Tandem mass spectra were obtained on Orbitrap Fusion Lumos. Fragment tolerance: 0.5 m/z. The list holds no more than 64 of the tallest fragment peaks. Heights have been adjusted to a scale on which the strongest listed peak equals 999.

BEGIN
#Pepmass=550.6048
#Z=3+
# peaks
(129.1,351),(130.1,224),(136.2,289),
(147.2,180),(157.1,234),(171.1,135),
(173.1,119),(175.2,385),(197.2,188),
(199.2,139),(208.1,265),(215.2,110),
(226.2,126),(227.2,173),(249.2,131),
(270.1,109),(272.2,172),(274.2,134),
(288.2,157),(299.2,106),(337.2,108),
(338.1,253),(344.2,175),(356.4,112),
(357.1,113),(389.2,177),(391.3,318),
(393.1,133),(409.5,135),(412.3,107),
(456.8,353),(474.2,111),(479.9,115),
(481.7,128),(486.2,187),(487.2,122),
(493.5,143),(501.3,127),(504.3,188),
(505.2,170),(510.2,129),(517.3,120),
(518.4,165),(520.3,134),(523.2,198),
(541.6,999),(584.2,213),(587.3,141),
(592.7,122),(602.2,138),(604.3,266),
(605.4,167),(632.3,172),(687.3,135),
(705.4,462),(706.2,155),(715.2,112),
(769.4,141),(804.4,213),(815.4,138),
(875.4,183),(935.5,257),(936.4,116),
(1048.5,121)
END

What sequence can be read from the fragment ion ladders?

With a charge of 3+, the precursor at m/z 550.6048 amounts to 1648.793 Da as a neutral molecule.

Reading the y ions from the C-terminus, with water plus a proton (19.018) as the start:
y1 175.2: +156.2 = R
y2 288.2: +113.0 = L/I
y3 389.2: +101.0 = T
y4 517.3: +128.1 = K/Q
y5 604.3: +87.0 = S
y6 705.4: +101.1 = T
y7 804.4: +99.0 = V
y8 935.5: +131.1 = M
y9 1048.5: +113.0 = L/I
How far from the last y ion to MH+? 601.3 = a stretch of undetermined residues

Starting from a proton (1.007), the b series reads from the N-terminus:
b2 249.2: +248.2 = possibly F + T, or M(+15.99) + T
b(n) 602.2: +353.0 = a stretch of undetermined residues
b(n) 715.2: +113.0 = L/I

Putting the steps together: (248.2 Da)(353.0 Da)LMVTS(K/Q)TLR. This is not a full sequence. Read L as L or I.

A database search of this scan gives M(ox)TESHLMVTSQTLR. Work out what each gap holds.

248.2 = M(ox)T (calculated 248.083)
353.0 = ESH (calculated 353.134)
The whole peptide comes to 1648.791 Da, against 1648.793 measured.

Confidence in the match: very high, 99%
Annotated peaks: 175.2 = y1 | 249.2 = b2 | 288.2 = y2 | 389.2 = y3 | 517.3 = y4 | 584.2 = b5-H2O | 587.3 = y5-NH3 | 602.2 = b5 | 604.3 = y5 | 705.4 = y6 | 715.2 = b6 | 804.4 = y7 | 935.5 = y8 | 936.4 = y8 iso1 | 1048.5 = y9